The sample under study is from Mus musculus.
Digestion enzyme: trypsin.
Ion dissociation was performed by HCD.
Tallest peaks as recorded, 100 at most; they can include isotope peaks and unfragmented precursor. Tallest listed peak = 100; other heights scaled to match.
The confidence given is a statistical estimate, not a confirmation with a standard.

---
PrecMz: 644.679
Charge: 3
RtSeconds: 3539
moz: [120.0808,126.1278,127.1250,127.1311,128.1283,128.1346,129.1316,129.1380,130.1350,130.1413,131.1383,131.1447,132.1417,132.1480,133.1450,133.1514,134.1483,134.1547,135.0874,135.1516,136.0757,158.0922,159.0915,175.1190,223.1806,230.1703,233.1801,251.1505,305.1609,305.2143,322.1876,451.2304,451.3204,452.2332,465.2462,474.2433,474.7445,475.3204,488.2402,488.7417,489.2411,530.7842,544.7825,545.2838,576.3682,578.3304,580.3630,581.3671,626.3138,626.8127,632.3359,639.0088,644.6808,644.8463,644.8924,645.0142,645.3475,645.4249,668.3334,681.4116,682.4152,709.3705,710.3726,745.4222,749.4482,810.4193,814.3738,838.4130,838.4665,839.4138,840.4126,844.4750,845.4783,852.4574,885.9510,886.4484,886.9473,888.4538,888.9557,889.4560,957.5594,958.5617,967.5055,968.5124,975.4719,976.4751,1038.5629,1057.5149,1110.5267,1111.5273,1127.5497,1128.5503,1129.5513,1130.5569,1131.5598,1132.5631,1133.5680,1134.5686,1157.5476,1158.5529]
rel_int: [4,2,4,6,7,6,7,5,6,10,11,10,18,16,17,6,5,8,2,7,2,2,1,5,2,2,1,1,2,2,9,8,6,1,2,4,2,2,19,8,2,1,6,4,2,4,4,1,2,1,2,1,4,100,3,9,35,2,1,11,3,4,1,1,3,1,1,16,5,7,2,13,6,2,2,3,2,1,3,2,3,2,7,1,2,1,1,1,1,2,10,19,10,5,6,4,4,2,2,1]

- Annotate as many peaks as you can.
  451.3204  y1
580.3630  y2
681.4116  y3
844.4750  y4
957.5594  y5
465.2462  b1
578.3304  b2
709.3705  b3
838.4130  b4
975.4719  b5
488.2402  b5²⁺
544.7825  b6²⁺
626.3138  b7²⁺
810.4193  a4
639.0088  p-NH3³⁺
644.6808  p³⁺
251.1505  int. HL
136.0757  immonium Y
305.2143  intact tag
126.1278  tag reporter
127.1250  tag reporter
127.1311  tag reporter
128.1283  tag reporter
128.1346  tag reporter
129.1316  tag reporter
129.1380  tag reporter
130.1350  tag reporter
130.1413  tag reporter
131.1383  tag reporter
131.1447  tag reporter
132.1417  tag reporter
132.1480  tag reporter
133.1450  tag reporter
133.1514  tag reporter
134.1483  tag reporter
134.1547  tag reporter
135.1516  tag reporter
488.7417  b5²⁺+i
489.2411  b5²⁺+2i
545.2838  b6²⁺+i
581.3671  y2+i
626.8127  b7²⁺+i
645.0142  p³⁺+i
682.4152  y3+i
710.3726  b3+i
839.4138  b4+i
840.4126  b4+2i
845.4783  y4+i
958.5617  y5+i
976.4751  b5+i

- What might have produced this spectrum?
  (+304.21)-C(+57.02)LMEHLYTEK(+304.21) [near certain, 99%]

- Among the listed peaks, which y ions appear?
  y1, y2, y3, y4 and y5.

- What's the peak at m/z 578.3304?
  For m/z 578.3304, the assignment is b2: the first 2 residues (CL), charge 1+.

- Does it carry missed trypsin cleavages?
  None present.